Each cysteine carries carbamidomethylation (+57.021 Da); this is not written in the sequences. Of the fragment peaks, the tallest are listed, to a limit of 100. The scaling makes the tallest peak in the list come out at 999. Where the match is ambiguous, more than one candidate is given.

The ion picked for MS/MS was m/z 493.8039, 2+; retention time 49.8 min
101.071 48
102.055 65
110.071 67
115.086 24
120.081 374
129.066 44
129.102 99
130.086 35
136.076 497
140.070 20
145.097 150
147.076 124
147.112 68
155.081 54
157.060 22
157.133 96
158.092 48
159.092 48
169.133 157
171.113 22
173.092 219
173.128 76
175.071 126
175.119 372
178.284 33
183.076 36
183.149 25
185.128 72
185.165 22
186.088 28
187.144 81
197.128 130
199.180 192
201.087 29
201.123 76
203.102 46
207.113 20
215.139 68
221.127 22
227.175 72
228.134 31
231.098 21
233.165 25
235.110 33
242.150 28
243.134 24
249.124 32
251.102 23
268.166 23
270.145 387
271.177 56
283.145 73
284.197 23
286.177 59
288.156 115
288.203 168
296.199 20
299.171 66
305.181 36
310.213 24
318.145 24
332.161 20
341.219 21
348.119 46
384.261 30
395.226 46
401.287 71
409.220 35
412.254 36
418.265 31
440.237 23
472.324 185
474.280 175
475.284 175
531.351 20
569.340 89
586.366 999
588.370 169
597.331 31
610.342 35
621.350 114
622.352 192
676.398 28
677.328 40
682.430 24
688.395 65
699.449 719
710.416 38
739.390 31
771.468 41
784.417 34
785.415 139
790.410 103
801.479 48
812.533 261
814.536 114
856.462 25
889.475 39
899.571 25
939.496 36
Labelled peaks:
y1: 175.119
y2: 288.203
y3: 401.287
y4: 472.324
y5: 586.366
y6: 699.449
y7: 812.533
y8: 899.571
b2: 175.071
b3: 288.156
y1-NH3: 158.092
y2-NH3: 271.177
y3-NH3: 384.261
y5-NH3: 569.340
y6-NH3: 682.430
b2-H2O: 157.060
b3-H2O: 270.145
a2: 147.076
int AL-CO: 157.133
int SL-CO: 173.128
int AL: 185.128
int NA: 186.088
int LI-CO: 199.180
int SL: 201.123
int LI: 227.175
int IN: 228.134
int INA: 299.171
int LIN: 341.219
int LINA: 412.254
Interpretation: SSLINALIR
Match confidence: 0.50
Alternative assignments: SSLINALLR [0.50]
The sequence fits with Ile and with Leu.
Likely interfering peptide: TALLGLLGTK (2+, m/z 493.82): y1 147.112, b2 173.092, b3 286.177, y3 305.181, y4 418.265, y5 531.351, y6 588.370, y8 814.536

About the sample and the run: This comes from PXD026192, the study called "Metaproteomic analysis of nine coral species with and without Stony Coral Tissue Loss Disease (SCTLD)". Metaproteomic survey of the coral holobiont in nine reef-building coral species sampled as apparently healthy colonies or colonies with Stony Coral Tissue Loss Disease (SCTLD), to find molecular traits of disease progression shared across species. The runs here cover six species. Sample conditions: organism: Dichocoenia stokesii; material: coral nubbin (tissue with skeleton). Enzyme used for proteolysis: trypsin. Measured on Orbitrap Fusion Lumos.